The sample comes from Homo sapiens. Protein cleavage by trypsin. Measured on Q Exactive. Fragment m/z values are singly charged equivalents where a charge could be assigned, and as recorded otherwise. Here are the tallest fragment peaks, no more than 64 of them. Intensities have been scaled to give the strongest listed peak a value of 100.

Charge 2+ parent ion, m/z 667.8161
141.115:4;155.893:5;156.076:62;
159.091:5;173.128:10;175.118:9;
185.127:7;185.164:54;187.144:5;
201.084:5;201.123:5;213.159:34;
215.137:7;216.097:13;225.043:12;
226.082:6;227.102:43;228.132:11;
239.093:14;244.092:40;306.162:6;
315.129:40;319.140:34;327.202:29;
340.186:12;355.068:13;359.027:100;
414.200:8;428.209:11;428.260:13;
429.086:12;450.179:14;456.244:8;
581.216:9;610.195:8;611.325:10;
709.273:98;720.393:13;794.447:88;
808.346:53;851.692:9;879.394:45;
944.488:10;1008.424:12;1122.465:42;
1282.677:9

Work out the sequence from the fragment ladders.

With m/z 667.8161 and charge 2+, the precursor has a neutral mass of 1333.618 Da.

y series, read from the C-terminus, starting from water plus a proton (19.018):
y1 156.076: +137.058 = H
y2 319.140: +163.064 = Y
y3 450.179: +131.039 = M
y4 581.216: +131.037 = M
y? 709.273: +128.057 = possibly Q, or A + G (order not shown)
y? 808.346: +99.073 = V
y? 1008.424: +200.078 = possibly A + E, or C + P (order not shown)
y? 1122.465: +114.041 = N
From the end of the y ladder to the whole peptide (MH+): 212.16 = possibly L/I + V (order not shown)

The b series goes from the N-terminus, and its starting value is a proton (1.007):
b2 213.159: +212.152 = possibly L/I + V (order not shown)
b3 327.202: +114.043 = N
b4 456.244: +129.042 = E

Given the precursor mass, the b ion at 456.244 and the y ion at 808.346 break bonds that are 71.04 apart: A

What the steps support is [212.152]NEAV[128.057]MMYH; they leave the rest open.

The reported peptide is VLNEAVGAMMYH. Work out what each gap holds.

- VL: calculated 212.152, observed 212.152
- GA: calculated 128.059, observed 128.057
Calculated mass 1333.616 Da; observed 1333.618 Da.

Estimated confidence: 0.99
Peaks accounted for:
  156.076 y(1)
  185.164 a(2)
  201.084 int. EA
  213.159 b(2)
  216.097 int. NE-CO
  226.082 int. NE-H2O
  228.132 int. LN
  244.092 int. NE
  315.129 int. NEA
  319.140 y(2)
  327.202 b(3)
  414.200 int. NEAV
  450.179 y(3)
  456.244 b(4)
  581.216 y(4)
  709.273 y(6)
  808.346 y(7)
  1008.424 y(9)
  1122.465 y(10)